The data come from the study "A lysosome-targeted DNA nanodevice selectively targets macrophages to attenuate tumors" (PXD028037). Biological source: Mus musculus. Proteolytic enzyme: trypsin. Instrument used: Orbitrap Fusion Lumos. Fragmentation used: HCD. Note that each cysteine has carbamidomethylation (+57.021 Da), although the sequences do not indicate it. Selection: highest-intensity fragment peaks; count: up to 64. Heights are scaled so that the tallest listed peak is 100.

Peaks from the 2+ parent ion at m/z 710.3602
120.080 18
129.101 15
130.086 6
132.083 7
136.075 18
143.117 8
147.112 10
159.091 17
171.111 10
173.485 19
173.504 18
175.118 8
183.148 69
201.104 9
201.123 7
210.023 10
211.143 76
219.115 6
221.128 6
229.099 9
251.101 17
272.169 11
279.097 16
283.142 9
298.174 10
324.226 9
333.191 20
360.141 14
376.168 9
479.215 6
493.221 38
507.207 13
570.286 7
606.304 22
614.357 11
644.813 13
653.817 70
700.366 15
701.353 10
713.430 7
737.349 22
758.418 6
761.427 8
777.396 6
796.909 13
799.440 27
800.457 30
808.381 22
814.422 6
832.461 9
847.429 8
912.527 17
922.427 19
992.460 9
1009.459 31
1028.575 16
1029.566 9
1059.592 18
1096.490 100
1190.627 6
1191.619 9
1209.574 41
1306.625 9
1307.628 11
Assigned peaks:
129.101: y1-H2O
130.086: y1-NH3
147.112: y1
159.091: imm(W)
183.148: a2
201.123: internal LS
211.143: b2
298.174: internal PLS
324.226: b3
333.191: y2
493.221: y3
570.286: internal PLSSNA
606.304: y4
644.813: y11-H2O++
653.817: y11++
701.353: precursor-H2O++
737.349: y5
808.381: y6
922.427: y7
1009.459: y8
1096.490: y9
1209.574: y10
1306.625: y11
1307.628: y11 isotope
Rank 1: LPLSSNAMLCWK (prob. 99%)
Elemental formula: C63H102N16O17S2 | Precursor mass error: +0.6 ppm | Explained intensity: 58% | Bond coverage: 11 of 11 | Protein match: Huntingtin-interacting protein 1 (Hip1, Q8VD75) | Organism: Mus musculus | Measured neutral mass: 1418.706 Da | Residues whose order the peaks leave open: none
Apparently also in the isolation window: DYIDISVAVATPR, charge 2, m/z 710.38; its peaks: y1 175.118, y2 272.169, b2 279.097, b4 507.207, y6 614.357, y7 713.430, y8 800.457, y10 1028.575